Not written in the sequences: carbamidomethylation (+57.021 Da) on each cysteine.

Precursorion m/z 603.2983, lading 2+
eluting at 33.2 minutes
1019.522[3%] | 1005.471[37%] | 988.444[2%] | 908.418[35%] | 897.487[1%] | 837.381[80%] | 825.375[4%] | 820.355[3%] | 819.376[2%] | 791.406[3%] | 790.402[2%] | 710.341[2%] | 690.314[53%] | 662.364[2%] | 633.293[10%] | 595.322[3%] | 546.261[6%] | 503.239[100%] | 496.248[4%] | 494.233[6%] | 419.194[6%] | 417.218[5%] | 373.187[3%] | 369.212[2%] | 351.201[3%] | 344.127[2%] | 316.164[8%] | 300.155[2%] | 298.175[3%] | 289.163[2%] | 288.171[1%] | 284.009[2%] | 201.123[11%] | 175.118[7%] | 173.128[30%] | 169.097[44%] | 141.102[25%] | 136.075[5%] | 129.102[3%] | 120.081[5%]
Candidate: SLPAFGSEQNR, high
Mods: none | Chemical formula: C51H80N16O18 | Precursor error: -1.3 ppm | Cleavages seen: 9 of 10 | Species: Homo sapiens | Measured neutral mass: 1204.582 Da | Order not fixed by the main ion series: S1-L2
Fragment matches:
y1	175.118
y2	289.163
y3	417.218
y4	546.261
y5	633.293
y6	690.314
y7	837.381
y7^2	419.194
y8	908.418
y9	1005.471
y9^2	503.239
b2	201.123
b3	298.175
b4	369.212
y7-H2O	819.376
y7-NH3	820.355
y9-NH3	988.444
y9-H2O^2	494.233
b4-H2O	351.201
a2	173.128
int(PA-CO)	141.102
int(PA)	169.097
int(PAF)	316.164
int(PAFG)	373.187
immonium F	120.081

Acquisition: The sample originates from Homo sapiens. Ion dissociation was performed by HCD.